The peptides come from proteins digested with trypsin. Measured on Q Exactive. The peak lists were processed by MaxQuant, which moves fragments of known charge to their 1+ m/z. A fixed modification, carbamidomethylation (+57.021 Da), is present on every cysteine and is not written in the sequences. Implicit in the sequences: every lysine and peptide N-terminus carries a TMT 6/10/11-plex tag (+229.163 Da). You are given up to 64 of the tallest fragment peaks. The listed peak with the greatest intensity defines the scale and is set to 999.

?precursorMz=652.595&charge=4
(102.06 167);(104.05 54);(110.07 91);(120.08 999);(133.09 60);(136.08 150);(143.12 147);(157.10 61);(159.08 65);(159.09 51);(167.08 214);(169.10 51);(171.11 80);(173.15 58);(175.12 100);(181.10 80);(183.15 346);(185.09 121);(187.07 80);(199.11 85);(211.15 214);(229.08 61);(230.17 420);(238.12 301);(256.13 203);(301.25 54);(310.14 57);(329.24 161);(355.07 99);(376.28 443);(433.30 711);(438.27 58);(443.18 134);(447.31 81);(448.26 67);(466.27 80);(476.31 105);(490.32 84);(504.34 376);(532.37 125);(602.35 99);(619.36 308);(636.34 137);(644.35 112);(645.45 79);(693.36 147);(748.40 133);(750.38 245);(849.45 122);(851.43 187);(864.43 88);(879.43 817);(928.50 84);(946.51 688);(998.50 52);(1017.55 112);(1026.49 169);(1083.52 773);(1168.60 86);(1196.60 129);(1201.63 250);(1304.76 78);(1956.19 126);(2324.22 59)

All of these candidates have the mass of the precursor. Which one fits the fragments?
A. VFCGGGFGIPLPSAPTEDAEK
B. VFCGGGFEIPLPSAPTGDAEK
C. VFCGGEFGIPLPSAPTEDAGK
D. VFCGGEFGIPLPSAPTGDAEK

Candidate C, VFCGGEFGIPLPSAPTEDAGK.

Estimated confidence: confident, 99%
Ion assignments: Imm-E = 102.06, Imm-F = 120.08, int. GI-CO = 143.12, int. PS-CO = 157.10, int. SA = 159.08, int. PS-H2O = 167.08, int. AP = 169.10, int. GI = 171.11, int. PT-H2O = 181.10, int. IP-CO = 183.15, int. PS = 185.09, int. GE = 187.07, int. PT = 199.11, int. IP = 211.15, whole tag = 230.17, int. PSA-H2O = 238.12, int. PSA = 256.13, a1 = 301.25, b1 = 329.24, y1 = 376.28, y2 = 433.30, int. PTED = 443.18, int. PLPSA = 466.27, b2 = 476.31, y3 = 504.34, y4 = 619.36, b3 = 636.34, b4 = 693.36, y5 = 748.40, b5 = 750.38, y6 = 849.45, a6 = 851.43, b6 = 879.43, y7-H2O = 928.50, y7 = 946.51, a7 = 998.50, y8 = 1017.55, b7 = 1026.49, b8 = 1083.52, a9 = 1168.60, b9 = 1196.60, y10 = 1201.63